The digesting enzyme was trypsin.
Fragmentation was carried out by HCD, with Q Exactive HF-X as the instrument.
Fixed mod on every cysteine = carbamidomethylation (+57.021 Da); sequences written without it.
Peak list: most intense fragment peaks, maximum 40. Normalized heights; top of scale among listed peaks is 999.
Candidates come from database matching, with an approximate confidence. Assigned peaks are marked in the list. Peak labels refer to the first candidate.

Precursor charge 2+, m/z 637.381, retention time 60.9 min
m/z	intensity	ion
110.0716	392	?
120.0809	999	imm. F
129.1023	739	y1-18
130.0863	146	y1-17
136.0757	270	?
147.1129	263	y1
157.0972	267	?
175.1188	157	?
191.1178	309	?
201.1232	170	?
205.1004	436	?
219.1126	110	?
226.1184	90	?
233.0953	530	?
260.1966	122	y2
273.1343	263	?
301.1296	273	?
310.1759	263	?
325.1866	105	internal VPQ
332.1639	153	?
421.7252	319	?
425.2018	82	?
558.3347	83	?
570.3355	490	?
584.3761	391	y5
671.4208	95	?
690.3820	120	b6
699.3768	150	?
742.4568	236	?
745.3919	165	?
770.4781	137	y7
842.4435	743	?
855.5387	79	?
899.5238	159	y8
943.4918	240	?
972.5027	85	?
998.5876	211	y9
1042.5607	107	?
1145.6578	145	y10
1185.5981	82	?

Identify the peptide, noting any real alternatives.
KFVESVPQVLK
How sure: 99%
Another precursor seems to contribute: TMVTPPEGMIAK (2+), giving b2 233.0953; b3 332.1639; y7 745.3919; y8 842.4435; y9 943.4918; y10 1042.5607